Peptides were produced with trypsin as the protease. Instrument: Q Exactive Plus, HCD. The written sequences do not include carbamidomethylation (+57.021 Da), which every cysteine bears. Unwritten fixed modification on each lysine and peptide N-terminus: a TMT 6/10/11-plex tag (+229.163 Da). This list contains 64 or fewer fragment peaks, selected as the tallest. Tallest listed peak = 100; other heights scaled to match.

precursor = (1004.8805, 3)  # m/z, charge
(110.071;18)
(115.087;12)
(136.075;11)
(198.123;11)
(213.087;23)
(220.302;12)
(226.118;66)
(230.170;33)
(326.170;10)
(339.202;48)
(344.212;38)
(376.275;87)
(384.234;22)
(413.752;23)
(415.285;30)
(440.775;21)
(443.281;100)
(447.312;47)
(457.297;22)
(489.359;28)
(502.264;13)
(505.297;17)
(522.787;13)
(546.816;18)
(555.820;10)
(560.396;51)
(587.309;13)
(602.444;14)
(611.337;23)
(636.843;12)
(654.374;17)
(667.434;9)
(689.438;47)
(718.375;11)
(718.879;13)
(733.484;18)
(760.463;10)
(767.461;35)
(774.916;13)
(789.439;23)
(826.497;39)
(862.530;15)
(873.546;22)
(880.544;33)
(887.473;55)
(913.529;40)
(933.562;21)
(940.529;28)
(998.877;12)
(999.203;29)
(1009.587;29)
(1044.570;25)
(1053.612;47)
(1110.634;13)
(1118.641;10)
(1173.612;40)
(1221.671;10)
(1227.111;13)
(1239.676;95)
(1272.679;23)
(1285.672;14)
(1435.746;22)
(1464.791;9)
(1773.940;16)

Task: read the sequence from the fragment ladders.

Neutral precursor mass: 3011.620 Da, from m/z 1004.8805 at charge 3+.

y ions: C-terminus first, starting mass water plus a proton (19.018):
y1 376.275: +357.257 = K(+229.16)
y2 447.312: +71.037 = A
y3 560.396: +113.084 = L/I
y4 689.438: +129.042 = E
y5 826.497: +137.059 = H
y6 913.529: +87.032 = S
y7 1044.570: +131.041 = M
y8 1173.612: +129.042 = E
y9 1272.679: +99.067 = V
y10 1435.746: +163.067 = Y
y? 1773.940: +338.194 = a gap, not read here
Beyond the last y ion, up to the whole peptide (MH+): 1238.69 = a gap, not read here

b series read N-terminus first; origin at a proton (1.007):
b1 344.212: +343.205 = N with the terminal +229.16
b2 443.281: +99.069 = V
b4 654.374: +211.093 = a gap that could be N + P
b5 767.461: +113.087 = L/I
b6 880.544: +113.083 = L/I
b7 1009.587: +129.043 = E
b8 1110.634: +101.047 = T
b9 1239.676: +129.042 = E
b11 1464.791: +225.115 = a gap that could be P + Q

Between the cleavages of b 1464.791 and y 1435.746, by the precursor mass: 113.10 = L/I

These steps get as far as NV<gap 211.093>LLETE<gap 225.115>LYVEMSHELAK, leaving the gaps open. Each L may be isoleucine.

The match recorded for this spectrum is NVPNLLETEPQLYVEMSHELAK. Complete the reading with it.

PN weighs 211.096, for the gap of 211.093.
PQ weighs 225.111, for the gap of 225.115.
Calculated mass 3011.604 Da; observed 3011.620 Da.

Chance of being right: 0.99
What each peak is: imm. H = 110.07, imm. Y = 136.08, int PQ-CO = 198.12, int PQ = 226.12, intact tag = 230.17, int PQL = 339.20, b1 = 344.21, y1 = 376.28, y5(2+) = 413.75, a2 = 415.29, b2 = 443.28, y2 = 447.31, int PQLY = 502.26, y7(2+) = 522.79, y3 = 560.40, y8(2+) = 587.31, y9(2+) = 636.84, b4 = 654.37, y4 = 689.44, y10(2+) = 718.38, y10(2+) iso1 = 718.88, b5 = 767.46, y11(2+) = 774.92, y5 = 826.50, b6-H2O = 862.53, b6 = 880.54, y13(2+) = 887.47, y6 = 913.53, prec-H2O(3+) = 998.88, prec-NH3(3+) = 999.20, b7 = 1009.59, y7 = 1044.57, b8 = 1110.63, y8 = 1173.61, b9-H2O = 1221.67, b19(2+) = 1227.11, b9 = 1239.68, y9 = 1272.68, y20(2+) = 1285.67, y10 = 1435.75, b11 = 1464.79, y13 = 1773.94